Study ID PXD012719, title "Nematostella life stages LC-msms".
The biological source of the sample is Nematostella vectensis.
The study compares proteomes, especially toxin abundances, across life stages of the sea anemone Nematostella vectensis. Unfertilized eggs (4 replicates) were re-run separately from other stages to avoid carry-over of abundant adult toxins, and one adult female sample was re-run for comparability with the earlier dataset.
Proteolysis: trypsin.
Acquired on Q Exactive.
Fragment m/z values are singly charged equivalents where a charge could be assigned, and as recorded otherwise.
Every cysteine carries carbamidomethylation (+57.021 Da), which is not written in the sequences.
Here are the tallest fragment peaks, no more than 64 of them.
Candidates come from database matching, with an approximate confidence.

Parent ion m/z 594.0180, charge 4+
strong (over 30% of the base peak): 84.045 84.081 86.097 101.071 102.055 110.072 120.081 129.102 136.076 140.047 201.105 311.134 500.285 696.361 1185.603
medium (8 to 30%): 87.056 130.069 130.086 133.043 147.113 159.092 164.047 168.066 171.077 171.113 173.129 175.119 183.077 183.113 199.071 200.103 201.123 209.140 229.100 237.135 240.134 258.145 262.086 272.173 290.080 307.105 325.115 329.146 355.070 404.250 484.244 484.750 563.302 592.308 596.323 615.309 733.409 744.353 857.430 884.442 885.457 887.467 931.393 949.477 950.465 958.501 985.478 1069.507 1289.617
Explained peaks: 147.113 -> y1+ +K; 404.250 -> y3+ +KE; 696.361 -> y5+ +YE; 290.080 -> b2+ +CE; 931.393 -> b7+; 129.102 -> y1-H2O+; 130.086 -> y1-NH3+; 258.145 -> y2-H2O+; 130.069 -> y2-NH3++; 133.043 -> a1+; 262.086 -> a2+; 84.045 -> E-H2O immonium; 84.081 -> K-NH3 immonium; 86.097 -> L/I immonium; 87.056 -> N immonium; 101.071 -> Q immonium; 102.055 -> E immonium; 136.076 -> Y immonium
Interpretation: CEQIRDELESTNSDYEKEK
Probability correct: 0.90
Bond coverage: 5 of 18
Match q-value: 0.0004
Precursor neutral mass: 2372.043 Da
Order not shown by the fragments: C1-E2, Q3-E7, L8-D14, Y15-E16, K17-E18